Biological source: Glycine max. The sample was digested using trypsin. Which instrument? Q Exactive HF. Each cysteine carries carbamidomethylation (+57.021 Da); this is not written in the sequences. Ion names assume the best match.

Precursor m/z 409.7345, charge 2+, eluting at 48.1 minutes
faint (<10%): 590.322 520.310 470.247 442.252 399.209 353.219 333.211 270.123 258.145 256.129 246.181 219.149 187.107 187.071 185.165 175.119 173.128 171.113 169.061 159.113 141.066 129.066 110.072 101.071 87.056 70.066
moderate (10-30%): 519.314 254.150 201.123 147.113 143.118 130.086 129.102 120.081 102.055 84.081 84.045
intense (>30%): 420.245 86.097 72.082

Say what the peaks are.
- y1 +K, 147.113
- y2 +V, 246.181
- y3 +S, 333.211
- y4 +S, 420.245
- y5 +V, 519.314
- b2 +EG, 187.071
- y1-H2O, 129.102
- y1-NH3, 130.086
- b2-H2O, 169.061
- a1, 102.055
- int. GI-CO, 143.118
- int. VS-CO, 159.113
- int. GI, 171.113
- int. VS, 187.107
- imm(V), 72.082
- imm(E-H2O), 84.045
- imm(K-NH3), 84.081
- imm(L/I), 86.097

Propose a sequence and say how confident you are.
1. EGIVSSVK (99%)

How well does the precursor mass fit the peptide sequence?
Referenced to the computed m/z of 409.7345, the error is -0.1 ppm.